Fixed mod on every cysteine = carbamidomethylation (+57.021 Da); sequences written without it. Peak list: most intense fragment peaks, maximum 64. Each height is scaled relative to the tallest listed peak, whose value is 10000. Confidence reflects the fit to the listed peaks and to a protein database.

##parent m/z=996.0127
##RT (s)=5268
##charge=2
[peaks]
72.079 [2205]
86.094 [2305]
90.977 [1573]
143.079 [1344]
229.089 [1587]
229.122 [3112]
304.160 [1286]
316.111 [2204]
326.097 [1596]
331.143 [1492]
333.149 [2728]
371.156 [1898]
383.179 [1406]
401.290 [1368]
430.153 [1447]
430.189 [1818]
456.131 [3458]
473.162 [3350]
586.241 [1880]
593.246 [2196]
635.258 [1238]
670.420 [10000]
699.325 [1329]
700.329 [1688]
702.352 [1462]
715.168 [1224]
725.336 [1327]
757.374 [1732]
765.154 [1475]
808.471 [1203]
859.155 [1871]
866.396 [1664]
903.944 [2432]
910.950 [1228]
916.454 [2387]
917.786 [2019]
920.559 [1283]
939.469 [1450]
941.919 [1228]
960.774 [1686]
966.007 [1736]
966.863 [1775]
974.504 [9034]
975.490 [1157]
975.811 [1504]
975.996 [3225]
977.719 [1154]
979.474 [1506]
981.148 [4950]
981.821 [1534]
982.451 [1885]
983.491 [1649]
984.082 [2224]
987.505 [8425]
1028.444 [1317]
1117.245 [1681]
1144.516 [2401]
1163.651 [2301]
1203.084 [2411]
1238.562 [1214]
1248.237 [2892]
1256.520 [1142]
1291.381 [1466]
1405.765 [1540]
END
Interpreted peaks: y3 = 401.290 | y6 = 670.420 | y8 = 920.559 | y10 = 1163.651 | y12 = 1405.765 | b2 = 229.089 | b4 = 473.162 | b5 = 586.241 | b6 = 699.325 | b4-NH3 = 456.131 | precursor-NH3++ = 987.505 | int. AED = 316.111 | L/I immonium = 86.094
Assignment: [+43.0058]-NAEDLLEQDIHPTAIIR [more likely than not]
Precursor neutral mass: 1990.011 Da

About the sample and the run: The origin of the sample is Haloferax mediterranei ATCC 33500. Digested with trypsin. MS2 fragmentation method: CID.